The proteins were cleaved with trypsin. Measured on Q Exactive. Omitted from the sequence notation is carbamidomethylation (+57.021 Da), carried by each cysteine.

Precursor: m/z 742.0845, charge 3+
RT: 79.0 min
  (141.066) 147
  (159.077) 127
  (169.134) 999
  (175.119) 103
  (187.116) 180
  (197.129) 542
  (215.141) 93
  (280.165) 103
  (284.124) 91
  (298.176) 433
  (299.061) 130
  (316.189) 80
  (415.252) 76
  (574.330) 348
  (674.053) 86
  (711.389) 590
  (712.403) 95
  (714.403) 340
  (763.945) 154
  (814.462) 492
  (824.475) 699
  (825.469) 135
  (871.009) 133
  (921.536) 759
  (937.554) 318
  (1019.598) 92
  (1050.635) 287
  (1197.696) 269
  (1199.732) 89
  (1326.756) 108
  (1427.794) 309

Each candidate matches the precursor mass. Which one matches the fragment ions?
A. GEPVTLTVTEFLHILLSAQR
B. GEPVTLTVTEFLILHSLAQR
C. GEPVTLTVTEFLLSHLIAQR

(B)

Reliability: 99%
Marked peaks:
| m/z | ion |
|---|---|
| 175.119 | y1 |
| 574.330 | y5 |
| 711.389 | y6 |
| 824.475 | y7 |
| 937.554 | y8 |
| 1050.635 | y9 |
| 1197.696 | y10 |
| 1326.756 | y11 |
| 1427.794 | y12 |
| 714.403 | y12++ |
| 763.945 | y13++ |
| 814.462 | y14++ |
| 871.009 | y15++ |
| 921.536 | y16++ |
| 1019.598 | y18++ |
| 284.124 | b3 |
| 159.077 | a2 |
| 169.134 | PV-CO internal |
| 197.129 | PV internal |
| 215.141 | TL internal |
| 280.165 | PVT-H2O internal |
| 298.176 | PVT internal |
| 316.189 | TLT internal |
| 415.252 | VTLT internal |